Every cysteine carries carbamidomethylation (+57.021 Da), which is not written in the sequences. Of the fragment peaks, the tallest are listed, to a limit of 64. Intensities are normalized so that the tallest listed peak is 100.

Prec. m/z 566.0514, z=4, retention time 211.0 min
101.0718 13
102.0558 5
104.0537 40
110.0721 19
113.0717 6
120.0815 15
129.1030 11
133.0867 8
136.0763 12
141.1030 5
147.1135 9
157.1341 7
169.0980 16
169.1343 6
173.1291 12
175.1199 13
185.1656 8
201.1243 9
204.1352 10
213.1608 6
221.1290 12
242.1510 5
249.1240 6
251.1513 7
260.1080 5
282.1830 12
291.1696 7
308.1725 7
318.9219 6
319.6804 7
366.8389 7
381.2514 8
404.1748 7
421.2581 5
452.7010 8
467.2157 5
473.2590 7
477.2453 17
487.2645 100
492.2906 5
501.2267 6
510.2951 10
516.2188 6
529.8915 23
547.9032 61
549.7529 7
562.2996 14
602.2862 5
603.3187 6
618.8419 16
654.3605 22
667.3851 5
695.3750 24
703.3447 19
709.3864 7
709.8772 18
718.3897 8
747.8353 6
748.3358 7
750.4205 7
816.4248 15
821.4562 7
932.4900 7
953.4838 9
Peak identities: y1 +R (175.12) | y4 +PSQ (487.26) | y5 +D (602.29) | y6 +T (703.34) | y7 +L (816.42) | y8 +H (953.48) | y8^2 (477.25) | y10^2 +GL (562.30) | y11^2 +L (618.84) | y12^2 +A (654.36) | y13^2 +Q (718.39) | b2 +PA (169.10) | b3 +I (282.18) | b4 +V (381.25) | b5 +E (510.30) | b8 +AGG (695.38) | y13-18^2 (709.39) | y13-17^2 (709.88) | a2 (141.10) | a8 (667.39) | int. IV-28 (185.17) | int. IV (213.16) | int. ALG (242.15) | int. LH (251.15) | int. MQ (260.11) | int. GLH (308.17) | int. LGLH (421.26) | imm(Q) (101.07) | imm(E) (102.06) | imm(M) (104.05) | imm(H) (110.07)
Peptide matches:
* PAIVEAGGMQALGLHLTDPSQR [99%]
Theoretical neutral mass: 2260.1634 Da
Matched intensity: 59%
Bond coverage: 15 of 21
Order not shown by the fragments: P1-A2, A6-G8, G13-L14, P19-Q21

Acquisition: Taxon: Homo sapiens. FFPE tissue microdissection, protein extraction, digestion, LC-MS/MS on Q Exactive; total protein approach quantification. Experimental condition: material: colorectal tissue, microdissected cells (FFPE); clinical group: cancer. Protease used: trypsin. Fragmentation type: HCD.